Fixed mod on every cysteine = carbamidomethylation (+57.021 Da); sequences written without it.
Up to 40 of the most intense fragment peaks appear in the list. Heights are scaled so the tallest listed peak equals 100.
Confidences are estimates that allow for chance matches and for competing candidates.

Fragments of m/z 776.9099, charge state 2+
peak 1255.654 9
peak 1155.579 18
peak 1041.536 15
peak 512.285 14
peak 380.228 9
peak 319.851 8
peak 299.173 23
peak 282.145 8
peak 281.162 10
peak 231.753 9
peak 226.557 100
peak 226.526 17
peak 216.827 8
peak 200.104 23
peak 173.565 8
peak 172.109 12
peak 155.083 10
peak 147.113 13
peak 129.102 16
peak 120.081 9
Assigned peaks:
y1 147.113
y10 1155.579
b2 200.104
b3 299.173
b5 512.285
b10 1041.536
y1-H2O 129.102
b3-H2O 281.162
b3-NH3 282.145
b4-H2O 380.228
a2 172.109
imm(F) 120.081
What it could be:
1. QAVVNSQNTVFAFK (confidence 0.90)
Mods: none
Molecular formula: C70H109N19O21
Mass error: +0.5 ppm
Share of listed intensity explained: 50%
Bonds covered: 6 of 13
Protein match: Iron-sulfur cluster biogenesis chaperone, mitochondrial (FOMPIDRAFT_1044710, S8G810)
Neutral mass: 1551.805 Da

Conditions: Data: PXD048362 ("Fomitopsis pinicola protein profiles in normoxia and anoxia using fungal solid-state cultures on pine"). Taxon: Fomitopsis pinicola. The proteins were cleaved with trypsin. The spectra were recorded on Orbitrap Exploris 480.